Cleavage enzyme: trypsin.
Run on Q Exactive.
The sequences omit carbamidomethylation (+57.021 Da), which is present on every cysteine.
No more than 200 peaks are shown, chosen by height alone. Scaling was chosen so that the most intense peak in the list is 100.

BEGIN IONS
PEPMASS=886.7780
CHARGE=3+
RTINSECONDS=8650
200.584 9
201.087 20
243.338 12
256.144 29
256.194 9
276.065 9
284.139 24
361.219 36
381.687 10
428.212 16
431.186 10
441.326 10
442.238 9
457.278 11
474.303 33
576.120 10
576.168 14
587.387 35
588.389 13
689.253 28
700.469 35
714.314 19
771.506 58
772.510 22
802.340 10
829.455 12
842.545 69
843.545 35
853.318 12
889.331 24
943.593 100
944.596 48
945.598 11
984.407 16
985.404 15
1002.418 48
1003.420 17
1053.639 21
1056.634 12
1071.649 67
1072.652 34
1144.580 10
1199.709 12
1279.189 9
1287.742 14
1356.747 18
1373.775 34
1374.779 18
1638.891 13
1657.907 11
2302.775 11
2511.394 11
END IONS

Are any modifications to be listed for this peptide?
Nope.

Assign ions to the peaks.
y3 at 361.219, y4 at 474.303, y5 at 587.387, y6 at 700.469, y7 at 771.506, y8 at 842.545, y9 at 943.593, y10 at 1071.649, y11 at 1199.709, y13 at 1373.775, b2 at 201.087, b8 at 889.331, b9 at 1002.418, y4-NH3 at 457.278, y10-H2O at 1053.639, y13-NH3 at 1356.747, y15-H2O at 1638.891, b9-H2O at 984.407, int(PW-CO) at 256.144, int(DC) at 276.065, int(PW) at 284.139, int(SSQQ) at 431.186, y5 13C at 588.389, y7 13C at 772.510, y8 13C at 843.545, y9 13C at 944.596, y9 13C2 at 945.598, b9-H2O 13C at 985.404, b9 13C at 1003.420, y10 13C at 1072.652, y13 13C at 1374.779

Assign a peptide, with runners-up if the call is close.
EAIDCGENLPWSSQQTAALLLSVR
Estimated confidence: 0.99

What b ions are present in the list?
b2, b8 and b9.

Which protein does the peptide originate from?
Si:ch1073-126c3.2 (si:ch1073-126c3.2, A0A671X3Y0), residues 85 to 108.

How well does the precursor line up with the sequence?
The m/z calculates to 886.7779, so the error is +0.1 ppm.

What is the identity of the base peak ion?
Ion: y9. m/z: 943.593. Corresponds to the last 9 residues (TAALLLSVR), charge 1+.